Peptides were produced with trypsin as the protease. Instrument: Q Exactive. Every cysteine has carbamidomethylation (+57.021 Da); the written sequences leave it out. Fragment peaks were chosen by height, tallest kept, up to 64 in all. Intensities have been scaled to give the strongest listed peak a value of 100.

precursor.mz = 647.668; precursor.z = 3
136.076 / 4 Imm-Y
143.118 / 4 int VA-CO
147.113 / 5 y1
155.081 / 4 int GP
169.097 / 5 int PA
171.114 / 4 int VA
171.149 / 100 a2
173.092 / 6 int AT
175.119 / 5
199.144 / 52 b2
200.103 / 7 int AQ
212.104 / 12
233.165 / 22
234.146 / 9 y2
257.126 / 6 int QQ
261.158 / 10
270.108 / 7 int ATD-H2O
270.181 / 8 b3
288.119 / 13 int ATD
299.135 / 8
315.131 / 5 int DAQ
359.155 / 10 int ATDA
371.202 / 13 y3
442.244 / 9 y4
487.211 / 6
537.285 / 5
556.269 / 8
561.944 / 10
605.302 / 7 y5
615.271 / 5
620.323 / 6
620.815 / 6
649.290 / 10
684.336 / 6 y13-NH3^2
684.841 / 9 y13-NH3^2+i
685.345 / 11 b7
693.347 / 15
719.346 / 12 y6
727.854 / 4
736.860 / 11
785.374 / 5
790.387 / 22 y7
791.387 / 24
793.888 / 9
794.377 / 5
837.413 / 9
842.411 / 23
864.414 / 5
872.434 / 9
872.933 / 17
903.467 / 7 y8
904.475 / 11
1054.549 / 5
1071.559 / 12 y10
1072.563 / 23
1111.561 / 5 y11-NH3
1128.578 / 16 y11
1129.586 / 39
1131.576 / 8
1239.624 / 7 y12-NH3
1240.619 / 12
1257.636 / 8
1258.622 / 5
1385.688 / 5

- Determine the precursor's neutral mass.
  First m/z − 1.00728, then × 3: 1939.982 Da.

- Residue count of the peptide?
  Peptide length = 19 residues.

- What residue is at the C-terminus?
  Residue: lysine (K).

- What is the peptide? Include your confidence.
  VVATDAQQGPALANYAHSK [near certain, 99%]